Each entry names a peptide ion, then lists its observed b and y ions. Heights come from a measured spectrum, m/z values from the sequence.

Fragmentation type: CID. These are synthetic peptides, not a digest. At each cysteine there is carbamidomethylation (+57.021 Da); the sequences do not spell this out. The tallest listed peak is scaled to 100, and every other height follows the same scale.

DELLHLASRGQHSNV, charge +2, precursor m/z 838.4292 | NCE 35
peak 245.077 3 b2
peak 319.161 1 y3
peak 358.161 11 b3
peak 399.204 1 y7^2
peak 440.232 1 b8^2
peak 456.220 16 y4
peak 471.245 4 b4
peak 478.239 1 y9^2
peak 518.283 1 b9^2
peak 584.279 1 y5
peak 603.310 38 y11^2
peak 608.304 28 b5
peak 610.823 7 b11^2
peak 641.300 9 y6
peak 659.852 10 y12^2
peak 679.352 52 b12^2
peak 716.394 22 y13^2
peak 721.388 63 b6
peak 722.868 51 b13^2
peak 779.890 100 b14^2
peak 780.916 98 y14^2
peak 792.425 23 b7
peak 797.401 9 y7
peak 879.457 4 b8
peak 884.433 28 y8
peak 955.470 60 y9
peak 1035.558 16 b9
peak 1068.554 40 y10
peak 1092.580 6 b10
peak 1205.613 29 y11
peak 1220.638 33 b11
peak 1318.698 2 y12
peak 1357.697 3 b12
peak 1431.781 1 y13
peak 1444.729 1 b13

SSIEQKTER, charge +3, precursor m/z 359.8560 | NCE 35
peak 175.071 16 b2
peak 175.119 16 y1
peak 203.108 1 y3^2
peak 267.156 1 y4^2
peak 288.155 3 b3
peak 304.162 1 y2
peak 331.185 7 y5^2
peak 337.179 1 b6^2
peak 395.706 10 y6^2
peak 405.209 2 y3
peak 417.198 2 b4
peak 452.225 100 b8^2
peak 452.248 100 y7^2
peak 495.764 23 y8^2
peak 533.304 1 y4
peak 545.257 1 b5
peak 661.363 1 y5
peak 673.352 1 b6

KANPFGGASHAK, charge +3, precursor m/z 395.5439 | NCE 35
peak 147.113 3 y1
peak 178.108 1 y3^2
peak 200.139 2 b2
peak 206.121 1 b4^2
peak 218.150 4 y2
peak 221.624 2 y4^2
peak 257.143 44 y5^2
peak 279.655 8 b5^2
peak 285.653 26 y6^2
peak 308.166 9 b6^2
peak 314.164 42 y7^2
peak 314.182 42 b3
peak 336.677 2 b7^2
peak 355.209 5 y3
peak 372.195 2 b8^2
peak 387.698 2 y8^2
peak 411.235 48 b4
peak 436.225 19 y9^2
peak 442.241 21 y4
peak 484.241 5 b10^2
peak 493.246 8 y10^2
peak 513.278 13 y5
peak 519.759 16 b11^2
peak 528.765 33 y11^2
peak 558.303 10 b5
peak 570.299 19 y6
peak 615.325 7 b6
peak 627.321 100 y7
peak 672.346 5 b7
peak 743.383 1 b8
peak 774.389 1 y8
peak 830.416 1 b9
peak 871.442 1 y9

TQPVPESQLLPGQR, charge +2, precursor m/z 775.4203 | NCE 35
peak 230.114 4 b2
peak 303.178 1 y2
peak 327.166 1 b3
peak 360.199 1 y3
peak 406.243 1 y7^2
peak 426.235 10 b4
peak 457.252 43 y4
peak 514.280 1 y9^2
peak 523.287 1 b5
peak 562.807 31 y10^2
peak 570.336 8 y5
peak 612.341 1 y11^2
peak 652.330 2 b6
peak 660.867 100 y12^2
peak 683.420 3 y6
peak 724.896 1 y13^2
peak 739.362 1 b7
peak 811.478 1 y7
peak 867.421 1 b8
peak 898.510 3 y8
peak 980.505 3 b9
peak 1027.553 1 y9
peak 1093.589 22 b10
peak 1124.606 59 y10
peak 1190.642 1 b11
peak 1223.674 1 y11
peak 1247.663 1 b12
peak 1320.727 23 y12
peak 1375.722 1 b13

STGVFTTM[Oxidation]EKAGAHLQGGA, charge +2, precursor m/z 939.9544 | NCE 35
peak 332.156 10 y4
peak 345.177 7 b4
peak 391.201 1 y9^2
peak 445.241 12 y5
peak 455.249 1 y10^2
peak 492.245 7 b5
peak 549.760 1 b10^2
peak 582.299 29 y6
peak 585.279 1 b11^2
peak 593.288 8 y12^2
peak 593.293 8 b6
peak 643.812 3 y13^2
peak 649.308 3 b13^2
peak 653.337 11 y7
peak 694.335 23 y14^2
peak 694.341 23 b7
peak 710.358 40 y8
peak 717.838 19 b14^2
peak 767.870 49 y15^2
peak 774.380 26 b15^2
peak 781.395 43 y9
peak 817.404 10 y16^2
peak 838.409 100 b16^2
peak 841.376 5 b8
peak 845.914 39 y17^2
peak 866.920 28 b17^2
peak 895.431 29 b18^2
peak 896.438 20 y18^2
peak 909.490 54 y10
peak 970.419 8 b9
peak 1038.533 28 y11
peak 1098.514 11 b10
peak 1169.551 25 b11
peak 1185.568 28 y12
peak 1226.572 8 b12
peak 1286.616 35 y13
peak 1297.609 25 b13
peak 1387.663 37 y14
peak 1434.668 27 b14
peak 1534.732 23 y15
peak 1547.752 26 b15
peak 1633.800 1 y16
peak 1675.811 1 b16
peak 1690.822 1 y17

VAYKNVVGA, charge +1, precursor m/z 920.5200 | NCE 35
peak 334.176 3 b3
peak 459.256 1 y5
peak 462.271 6 b4
peak 576.314 11 b5
peak 587.351 16 y6
peak 675.382 55 b6
peak 750.414 12 y7
peak 774.451 100 b7
peak 831.472 26 b8

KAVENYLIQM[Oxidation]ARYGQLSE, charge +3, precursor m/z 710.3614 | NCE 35
peak 235.092 8 y2
peak 299.208 1 b3
peak 348.177 4 y3
peak 353.182 1 b6^2
peak 428.250 1 b4
peak 462.233 1 y8^2
peak 466.266 3 b8^2
peak 476.235 1 y4
peak 530.295 3 b9^2
peak 533.257 4 y5
peak 535.750 4 y9^2
peak 542.293 2 b5
peak 599.780 9 y10^2
peak 603.813 10 b10^2
peak 639.332 8 b11^2
peak 656.322 7 y11^2
peak 696.320 18 y6
peak 705.357 1 b6
peak 717.382 9 b12^2
peak 794.395 1 y13^2
peak 798.914 14 b13^2
peak 818.441 5 b7
peak 827.424 11 b14^2
peak 851.417 1 y14^2
peak 852.421 6 y7
peak 891.454 60 b15^2
peak 923.458 4 y8
peak 931.525 8 b8
peak 947.996 100 b16^2
peak 965.472 2 y16^2
peak 991.512 60 b17^2
peak 1000.991 7 y17^2
peak 1059.583 2 b9
peak 1070.494 4 y9
peak 1198.552 1 y10
peak 1206.619 1 b10
peak 1277.656 1 b11
peak 1311.636 1 y11

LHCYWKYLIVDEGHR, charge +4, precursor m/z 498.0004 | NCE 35
peak 156.593 4 y2^2
peak 175.119 9 y1
peak 185.103 13 y3^2
peak 205.094 1 y5^3
peak 206.094 1 b3^2
peak 238.117 1 y6^3
peak 249.625 22 y4^2
peak 251.150 21 b2
peak 287.626 1 b4^2
peak 307.138 21 y5^2
peak 312.178 10 y2
peak 351.165 2 b7^3
peak 356.672 17 y6^2
peak 367.861 6 y9^3
peak 369.199 53 y3
peak 380.665 2 b5^2
peak 388.860 1 b8^3
peak 410.559 5 y10^3
peak 411.181 8 b3
peak 413.214 25 y7^2
peak 426.555 2 b9^3
peak 469.756 62 y8^2
peak 472.586 4 y11^3
peak 526.245 12 b7^2
peak 526.940 6 y12^3
peak 540.934 4 b12^3
peak 551.288 15 y9^2
peak 574.244 17 b4
peak 580.284 68 y13^3
peak 582.787 49 b8^2
peak 605.628 5 b14^3
peak 613.269 67 y5
peak 615.336 17 y10^2
peak 625.970 56 y14^3
peak 639.329 100 b9^2
peak 688.863 23 b10^2
peak 708.375 2 y11^2
peak 712.337 18 y6
peak 746.376 53 b11^2
peak 760.324 32 b5
peak 789.907 2 y12^2
peak 810.898 5 b12^2
peak 825.421 4 y7
peak 839.408 1 b13^2
peak 888.419 5 b6
peak 907.938 1 b14^2
peak 1051.482 2 b7
peak 1164.566 2 b8

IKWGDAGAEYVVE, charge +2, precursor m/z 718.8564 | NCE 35
peak 242.186 6 b2
peak 247.129 21 y2
peak 336.179 1 b6^2
peak 346.197 3 y3
peak 400.208 2 b8^2
peak 428.266 3 b3
peak 485.287 3 b4
peak 509.261 7 y4
peak 546.261 5 b10^2
peak 595.796 24 b11^2
peak 600.314 14 b5
peak 638.303 6 y5
peak 645.330 54 b12^2
peak 662.314 4 y12^2
peak 671.351 11 b6
peak 709.340 17 y6
peak 728.373 3 b7
peak 766.362 4 y7
peak 799.410 14 b8
peak 837.399 6 y8
peak 928.452 18 b9
peak 952.426 2 y9
peak 1009.447 3 y10
peak 1091.516 22 b10
peak 1190.584 100 b11
peak 1195.527 24 y11
peak 1289.652 16 b12
peak 1323.622 1 y12

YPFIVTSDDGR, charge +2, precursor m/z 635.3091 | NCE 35
peak 232.140 19 y2
peak 261.123 13 b2
peak 275.117 1 y5^2
peak 325.641 1 y6^2
peak 347.167 10 y3
peak 375.175 1 y7^2
peak 408.192 20 b3
peak 462.194 5 y4
peak 505.251 4 y9^2
peak 521.276 23 b4
peak 549.226 21 y5
peak 553.777 36 y10^2
peak 620.344 21 b5
peak 650.274 62 y6
peak 721.392 5 b6
peak 749.342 100 y7
peak 808.424 1 b7
peak 862.427 35 y8
peak 923.451 8 b8
peak 1009.495 33 y9
peak 1038.478 21 b9
peak 1095.499 1 b10
peak 1106.548 4 y10

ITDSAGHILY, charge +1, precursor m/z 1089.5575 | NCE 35
peak 330.166 1 b3
peak 408.249 1 y3
peak 417.198 1 b4
peak 488.235 1 b5
peak 545.257 3 b6
peak 545.308 3 y4
peak 602.330 3 y5
peak 673.367 2 y6
peak 682.315 43 b7
peak 760.399 6 y7
peak 795.400 100 b8
peak 875.426 4 y8
peak 908.484 82 b9
peak 976.473 1 y9

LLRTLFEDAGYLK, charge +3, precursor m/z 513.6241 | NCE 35
peak 147.113 1 y1
peak 192.142 1 b3^2
peak 212.134 1 y3^2
peak 227.175 7 b2
peak 240.644 1 y4^2
peak 242.666 1 b4^2
peak 260.197 10 y2
peak 276.163 4 y5^2
peak 299.208 8 b5^2
peak 333.676 6 y6^2
peak 372.742 30 b6^2
peak 383.277 9 b3
peak 398.198 8 y7^2
peak 423.260 37 y3
peak 471.732 29 y8^2
peak 480.282 67 y4
peak 484.324 7 b4
peak 494.777 55 b8^2
peak 528.274 1 y9^2
peak 551.319 39 y5
peak 558.806 3 b10^2
peak 578.798 1 y10^2
peak 597.408 43 b5
peak 640.338 4 b11^2
peak 656.848 37 y11^2
peak 666.346 100 y6
peak 696.880 6 b12^2
peak 713.390 24 y12^2
peak 744.477 36 b6
peak 795.388 57 y7
peak 873.519 10 b7
peak 942.457 13 y8
peak 988.546 2 b8
peak 1055.541 1 y9
peak 1059.583 1 b9
peak 1116.605 1 b10
peak 1156.589 1 y10
peak 1279.668 1 b11